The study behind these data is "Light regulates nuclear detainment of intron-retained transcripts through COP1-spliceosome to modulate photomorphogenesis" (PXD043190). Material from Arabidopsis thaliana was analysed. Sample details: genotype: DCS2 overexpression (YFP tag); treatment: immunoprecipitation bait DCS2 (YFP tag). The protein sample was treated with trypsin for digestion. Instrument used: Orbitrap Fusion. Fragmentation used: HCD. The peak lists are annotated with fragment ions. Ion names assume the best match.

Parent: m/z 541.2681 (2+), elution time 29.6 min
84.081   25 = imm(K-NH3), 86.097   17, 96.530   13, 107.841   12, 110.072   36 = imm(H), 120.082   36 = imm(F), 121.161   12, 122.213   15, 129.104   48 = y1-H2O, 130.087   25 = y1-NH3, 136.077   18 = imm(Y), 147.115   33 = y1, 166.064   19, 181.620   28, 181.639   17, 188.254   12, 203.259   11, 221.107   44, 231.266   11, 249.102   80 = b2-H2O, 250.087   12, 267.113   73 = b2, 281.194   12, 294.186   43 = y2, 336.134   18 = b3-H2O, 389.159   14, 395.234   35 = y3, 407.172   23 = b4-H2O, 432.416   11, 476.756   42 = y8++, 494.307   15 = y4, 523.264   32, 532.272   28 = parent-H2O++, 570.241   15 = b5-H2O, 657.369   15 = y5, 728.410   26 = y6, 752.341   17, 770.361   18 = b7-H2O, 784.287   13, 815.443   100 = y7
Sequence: EHSAYVTFK
How sure: 0.99
Also possible: none found
Modified residues: none
Calculated mass: 1080.5240 Da
Matched intensity: 70%
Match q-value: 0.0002
Measured neutral mass: 1080.522 Da